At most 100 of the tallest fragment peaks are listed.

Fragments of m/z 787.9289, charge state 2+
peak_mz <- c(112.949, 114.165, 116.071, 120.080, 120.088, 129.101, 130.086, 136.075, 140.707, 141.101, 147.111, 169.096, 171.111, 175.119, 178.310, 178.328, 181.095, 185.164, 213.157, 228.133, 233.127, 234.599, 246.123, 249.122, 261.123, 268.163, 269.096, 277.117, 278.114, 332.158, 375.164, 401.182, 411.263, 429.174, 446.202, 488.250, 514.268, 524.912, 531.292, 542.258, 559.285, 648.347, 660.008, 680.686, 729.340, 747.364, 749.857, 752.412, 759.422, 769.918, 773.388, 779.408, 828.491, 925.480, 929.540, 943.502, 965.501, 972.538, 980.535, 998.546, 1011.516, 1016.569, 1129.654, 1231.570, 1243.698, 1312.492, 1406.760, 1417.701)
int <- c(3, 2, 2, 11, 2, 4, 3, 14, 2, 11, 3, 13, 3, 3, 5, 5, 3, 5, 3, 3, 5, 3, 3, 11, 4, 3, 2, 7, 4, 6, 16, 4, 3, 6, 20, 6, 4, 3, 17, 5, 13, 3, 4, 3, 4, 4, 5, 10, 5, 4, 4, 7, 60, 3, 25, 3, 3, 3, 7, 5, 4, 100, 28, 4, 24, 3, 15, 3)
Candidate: APYNISTPTASLALR (99%)
Chemical formula: C70H115N19O22
Matched intensity: 72%
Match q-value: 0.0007
Measured neutral mass: 1573.843 Da
Peak labels: immonium Y (136.08) | a(2) (141.10) | b(2) (169.10) | y(1) (175.12) | int(NI) (228.13) | int(PY-28) (233.13) | int(PY) (261.12) | int(YN) (278.11) | b(3) (332.16) | int(PYN) (375.16) | b(4)-17 (429.17) | b(4) (446.20) | int(PYNI) (488.25) | a(5) (531.29) | b(5)-17 (542.26) | b(5) (559.29) | b(7) (747.36) | y(14)^2+ (752.41) | precursor-17^2+ (779.41) | y(8) (828.49) | y(9) (929.54) | y(10) (1016.57) | y(11) (1129.65) | y(12) (1243.70) | y(13) (1406.76)

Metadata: Organisms in this study: Yarrowia lipolytica and Rhodotorula toruloides. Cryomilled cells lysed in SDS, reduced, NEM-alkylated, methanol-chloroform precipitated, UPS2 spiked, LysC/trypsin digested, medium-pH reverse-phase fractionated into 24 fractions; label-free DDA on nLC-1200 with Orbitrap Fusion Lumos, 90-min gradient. Recorded for this sample: strain: IFO0880; material: cells; method: label-free data-dependent acquisition, Orbitrap Fusion Lumos. The protein sample was treated with trypsin for digestion. Fragmentation technique: HCD.